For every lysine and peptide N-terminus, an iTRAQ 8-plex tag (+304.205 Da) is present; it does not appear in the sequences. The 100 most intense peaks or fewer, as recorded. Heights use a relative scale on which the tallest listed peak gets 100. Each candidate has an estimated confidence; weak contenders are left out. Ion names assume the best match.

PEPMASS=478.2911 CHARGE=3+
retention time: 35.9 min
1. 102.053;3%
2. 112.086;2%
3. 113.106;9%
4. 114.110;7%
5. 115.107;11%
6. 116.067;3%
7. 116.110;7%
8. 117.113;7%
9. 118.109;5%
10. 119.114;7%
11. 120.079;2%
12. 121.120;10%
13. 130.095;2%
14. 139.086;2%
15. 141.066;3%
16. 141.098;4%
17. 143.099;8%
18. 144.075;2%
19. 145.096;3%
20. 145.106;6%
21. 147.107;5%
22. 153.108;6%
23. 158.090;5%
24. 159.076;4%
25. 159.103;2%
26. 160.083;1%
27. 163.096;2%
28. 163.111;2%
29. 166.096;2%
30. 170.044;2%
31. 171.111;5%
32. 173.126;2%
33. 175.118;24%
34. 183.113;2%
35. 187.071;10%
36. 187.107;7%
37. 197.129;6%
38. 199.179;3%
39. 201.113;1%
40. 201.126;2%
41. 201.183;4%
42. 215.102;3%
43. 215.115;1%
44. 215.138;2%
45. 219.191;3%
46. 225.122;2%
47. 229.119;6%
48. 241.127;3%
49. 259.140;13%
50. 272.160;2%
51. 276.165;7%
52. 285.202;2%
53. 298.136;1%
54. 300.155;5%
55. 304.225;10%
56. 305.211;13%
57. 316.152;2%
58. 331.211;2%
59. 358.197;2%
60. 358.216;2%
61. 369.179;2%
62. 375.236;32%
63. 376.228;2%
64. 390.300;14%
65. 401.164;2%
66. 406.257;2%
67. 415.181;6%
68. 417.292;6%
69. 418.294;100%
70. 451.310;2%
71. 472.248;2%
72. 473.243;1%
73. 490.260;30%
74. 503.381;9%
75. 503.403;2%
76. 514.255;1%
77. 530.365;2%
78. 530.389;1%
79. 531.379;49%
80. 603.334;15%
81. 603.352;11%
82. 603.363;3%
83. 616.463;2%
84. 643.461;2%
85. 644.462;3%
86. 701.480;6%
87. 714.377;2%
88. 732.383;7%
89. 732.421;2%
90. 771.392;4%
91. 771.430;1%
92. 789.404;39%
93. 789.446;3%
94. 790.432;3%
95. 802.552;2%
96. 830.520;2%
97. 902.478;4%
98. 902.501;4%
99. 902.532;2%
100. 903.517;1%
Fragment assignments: 418.294: b1 | 531.379: b2 | 789.404: y7 | 375.236: y3 | 490.260: y4 | 175.118: y1 | 390.300: a1 | 259.140: y2-NH3 | 305.211: intact tag | 603.352: y5 | 115.107: reporter | 121.120: reporter | 187.071: int GE | 113.106: reporter | 503.381: a2 | 116.110: reporter | 732.383: y6 | 114.110: reporter | 187.107: int DV-CO | 276.165: y2 | 119.114: reporter | 117.113: reporter | 415.181: int GEID | 701.480: b4 | 229.119: int ID | 158.090: y1-NH3 | 300.155: int LGE | 118.109: reporter | 171.111: int LG | 902.501: y8 | 771.392: y7-H2O | 159.076: int GE-CO | 215.102: int DV | 644.462: b3 | 830.520: b5 | 112.086: Imm-R-NH3 | 616.463: a3 | 714.377: y6-H2O | 472.248: y4-H2O
Likeliest peptide: LLLGEIDVTR
Match probability: 99%
Modified residues: only the fixed ones
Precursor error: -6.2 ppm
Intensity explained: 73%
Protein's organism: Thermococcus eurythermalis
Measured neutral mass: 1431.851 Da

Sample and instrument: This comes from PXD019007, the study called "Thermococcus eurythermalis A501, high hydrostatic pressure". Sample source (organism): Thermococcus eurythermalis. Quantitative proteomics of the hyperthermophilic, piezophilic archaeon Thermococcus eurythermalis A501 under extreme stresses, here high hydrostatic pressure. Cells grown at 40 MPa (at 85°C and 95°C) were compared with the optimal condition (85°C, pH 7, 2.3% NaCl, 10 MPa), using quadruplicate cultures and 8-plex iTRAQ labelling. The sample: strain: A501; material: cells; medium: Thermococcales rich medium; genome: CP008887-CP008888. Digestion: trypsin. Mass spectrometer: TripleTOF 5600.